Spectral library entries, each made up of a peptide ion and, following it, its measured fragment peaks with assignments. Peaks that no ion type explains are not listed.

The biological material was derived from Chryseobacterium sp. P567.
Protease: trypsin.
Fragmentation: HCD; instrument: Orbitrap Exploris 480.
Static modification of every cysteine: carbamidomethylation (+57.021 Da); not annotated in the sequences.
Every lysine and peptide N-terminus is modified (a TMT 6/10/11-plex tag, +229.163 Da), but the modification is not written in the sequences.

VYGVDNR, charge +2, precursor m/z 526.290
112.087   4 (imm. R-NH3), 136.076   3 (imm. Y)
158.092   6 (y1-NH3), 175.119   22 (y1)
230.170   34 (whole tag), 271.151   2 (y2-H2O)
272.136   21 (y2-NH3), 289.162   100 (y2)
301.244   17 (a1), 329.239   22 (b1)
387.162   2 (y3-NH3), 435.188   3 (internal YGVD)
464.307   2 (a2), 492.302   9 (b2)
517.286   2 (precursor-H2O²⁺), 517.779   6 (precursor-NH3²⁺)
549.323   21 (b3), 560.279   4 (y5)
620.396   8 (a4), 648.392   13 (b4)
706.316   2 (y6-NH3), 723.341   16 (y6)
763.419   57 (b5)
Posterior probability: 0.99